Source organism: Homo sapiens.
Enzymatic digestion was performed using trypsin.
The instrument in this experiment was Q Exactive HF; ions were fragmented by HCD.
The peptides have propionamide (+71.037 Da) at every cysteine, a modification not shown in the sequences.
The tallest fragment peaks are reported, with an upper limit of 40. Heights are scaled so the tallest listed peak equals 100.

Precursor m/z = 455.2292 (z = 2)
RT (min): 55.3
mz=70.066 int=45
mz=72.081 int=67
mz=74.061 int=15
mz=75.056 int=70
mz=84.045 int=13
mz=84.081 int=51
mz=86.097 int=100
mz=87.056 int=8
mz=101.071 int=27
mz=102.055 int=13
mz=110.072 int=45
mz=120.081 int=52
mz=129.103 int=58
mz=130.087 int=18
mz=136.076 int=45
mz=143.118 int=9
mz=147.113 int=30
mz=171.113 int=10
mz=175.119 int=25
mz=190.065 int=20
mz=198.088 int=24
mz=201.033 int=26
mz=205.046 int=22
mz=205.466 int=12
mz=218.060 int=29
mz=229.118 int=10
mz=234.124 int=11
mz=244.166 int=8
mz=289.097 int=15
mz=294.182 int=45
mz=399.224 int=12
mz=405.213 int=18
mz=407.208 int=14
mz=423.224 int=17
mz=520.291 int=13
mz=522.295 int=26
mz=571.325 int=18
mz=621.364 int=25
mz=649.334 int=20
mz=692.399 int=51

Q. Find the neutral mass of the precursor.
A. Mass (neutral) 908.444 Da, computed as (m/z − 1.00728) × 2.

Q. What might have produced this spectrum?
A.
  GCGVVEFK (98%)

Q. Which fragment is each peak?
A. 72.081 immonium V; 129.103 y1-H2O; 120.081 immonium F; 84.081 immonium K-NH3; 294.182 y2; 147.113 y1; 522.295 y4; 621.364 y5; 405.213 y3-H2O; 130.087 y1-NH3; 423.224 y3; 289.097 b3; 102.055 immonium E; 84.045 immonium E-H2O

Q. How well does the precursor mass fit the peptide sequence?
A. The calculated m/z comes out at 455.2286, for an error of +1.4 ppm.

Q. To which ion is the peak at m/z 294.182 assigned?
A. The m/z 294.182 peak is y2, meaning the last 2 residues (FK), charge 1+.

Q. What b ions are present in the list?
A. b3.

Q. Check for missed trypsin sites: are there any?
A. Zero missed sites.